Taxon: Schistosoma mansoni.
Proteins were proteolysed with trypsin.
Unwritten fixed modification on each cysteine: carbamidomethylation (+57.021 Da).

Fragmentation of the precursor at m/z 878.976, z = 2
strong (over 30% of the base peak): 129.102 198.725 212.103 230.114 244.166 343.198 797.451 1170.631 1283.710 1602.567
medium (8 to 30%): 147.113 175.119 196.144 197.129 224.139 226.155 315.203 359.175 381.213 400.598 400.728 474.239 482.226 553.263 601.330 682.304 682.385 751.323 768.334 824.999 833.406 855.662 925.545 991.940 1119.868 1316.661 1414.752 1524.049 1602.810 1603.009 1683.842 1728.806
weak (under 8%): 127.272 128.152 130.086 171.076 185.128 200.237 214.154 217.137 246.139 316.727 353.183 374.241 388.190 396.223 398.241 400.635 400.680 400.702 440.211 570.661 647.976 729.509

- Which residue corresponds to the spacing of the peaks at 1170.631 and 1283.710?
  Between the peaks lies a gap of 113.079, matching leucine or isoleucine (L/I), for which the residue mass is 113.084.

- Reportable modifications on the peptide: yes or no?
  No modifications to list.

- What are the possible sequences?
  ASALMLNMKPVAQSAPK [99%]

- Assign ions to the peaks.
  - 147.113: y1
- 244.166: y2
- 315.203: y3
- 601.330: y6
- 797.451: y8
- 925.545: y9
- 1170.631: y11
- 1283.710: y12
- 1414.752: y13
- 230.114: b3
- 343.198: b4
- 474.239: b5
- 129.102: y1-H2O
- 130.086: y1-NH3
- 226.155: y2-H2O
- 682.385: y7-H2O
- 212.103: b3-H2O
- 185.128: int(AL)
- 197.129: int(PV)
- 359.175: int(MLN)
- 396.223: int(PVAQ)

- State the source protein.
  Large ribosomal subunit protein eL28 (G4VSC8), residues 114 to 130.